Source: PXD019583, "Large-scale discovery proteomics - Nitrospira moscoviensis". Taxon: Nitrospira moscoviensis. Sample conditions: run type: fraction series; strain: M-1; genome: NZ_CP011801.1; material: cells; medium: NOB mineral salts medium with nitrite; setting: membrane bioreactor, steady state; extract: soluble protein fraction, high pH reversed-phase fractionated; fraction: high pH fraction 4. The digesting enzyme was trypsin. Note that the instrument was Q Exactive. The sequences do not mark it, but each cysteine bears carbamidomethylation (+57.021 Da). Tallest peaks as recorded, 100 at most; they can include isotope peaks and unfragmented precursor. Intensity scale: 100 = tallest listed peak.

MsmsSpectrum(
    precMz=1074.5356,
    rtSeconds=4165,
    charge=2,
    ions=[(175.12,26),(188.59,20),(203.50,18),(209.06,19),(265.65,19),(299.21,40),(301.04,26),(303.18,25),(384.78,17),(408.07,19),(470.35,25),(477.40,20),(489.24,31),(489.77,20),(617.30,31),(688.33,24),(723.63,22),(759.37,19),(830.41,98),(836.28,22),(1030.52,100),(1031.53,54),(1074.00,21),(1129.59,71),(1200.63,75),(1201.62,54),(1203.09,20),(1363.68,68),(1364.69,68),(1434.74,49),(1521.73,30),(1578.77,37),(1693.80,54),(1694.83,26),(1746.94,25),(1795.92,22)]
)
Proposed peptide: GVGLQDGSAYAVTVAAAQGEQR (confident, 99%)
Modified residues: none
Formula: C90H146N28O33
Theoretical neutral mass: 2147.0607 Da
Precursor error: -1.9 ppm
Intensity explained: 65%
From protein: DUF6754 domain-containing protein (NITMOv2_3300, A0A0K2GFG0)
Residues: 116-137
Taxon: Nitrospira moscoviensis
Precursor neutral mass: 2147.057 Da
Residues whose order the peaks leave open: G1-Q5, T13-V14, G19-E20
Peak labels: 175.12 [y_1] | 303.18 [y_2] | 489.24 [y_4] | 617.30 [y_5] | 688.33 [y_6] | 759.37 [y_7] | 830.41 [y_8] | 1030.52 [y_10] | 1129.59 [y_11] | 1200.63 [y_12] | 1363.68 [y_13] | 1434.74 [y_14] | 1521.73 [y_15] | 1578.77 [y_16] | 1693.80 [y_17] | 1031.53 [y_10 isotope] | 1364.69 [y_13 isotope]